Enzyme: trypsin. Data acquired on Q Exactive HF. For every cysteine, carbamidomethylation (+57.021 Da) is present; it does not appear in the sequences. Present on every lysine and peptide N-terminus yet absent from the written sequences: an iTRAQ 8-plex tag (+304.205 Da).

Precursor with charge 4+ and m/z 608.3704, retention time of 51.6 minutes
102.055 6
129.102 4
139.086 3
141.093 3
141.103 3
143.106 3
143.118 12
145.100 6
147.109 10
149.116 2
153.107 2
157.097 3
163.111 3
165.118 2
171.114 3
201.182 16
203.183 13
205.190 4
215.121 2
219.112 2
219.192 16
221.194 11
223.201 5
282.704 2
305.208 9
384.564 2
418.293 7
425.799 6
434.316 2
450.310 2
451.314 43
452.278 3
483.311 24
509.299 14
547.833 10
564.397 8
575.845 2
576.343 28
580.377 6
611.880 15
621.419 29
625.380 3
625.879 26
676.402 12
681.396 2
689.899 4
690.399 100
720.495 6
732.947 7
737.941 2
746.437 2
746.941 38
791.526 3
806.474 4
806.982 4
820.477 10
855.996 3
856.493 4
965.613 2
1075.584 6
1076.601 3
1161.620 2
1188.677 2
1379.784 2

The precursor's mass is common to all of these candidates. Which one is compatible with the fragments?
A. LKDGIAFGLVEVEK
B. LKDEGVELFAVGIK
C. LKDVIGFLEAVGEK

Pick B, LKDEGVELFAVGIK. Ion matches (b and y): 5 for A, 18 for B and 5 for C.

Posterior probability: 99%
Peak assignments:
451.314,y1
564.397,y2
282.704,y2^2
621.419,y3
720.495,y4
791.526,y5
418.293,b1
425.799,b2^2
965.613,b3
483.311,b3^2
547.833,b4^2
576.343,b5^2
625.879,b6^2
1379.784,b7
690.399,b7^2
746.941,b8^2
820.477,b9^2
855.996,b10^2
681.396,b7-H2O^2
737.941,b8-H2O^2
129.102,int(GV-CO)
143.118,int(AV-CO)
157.097,int(GV)
171.114,int(AV)
219.112,int(FA)
102.055,Imm-E
305.208,whole tag
856.493,b10^2 M+1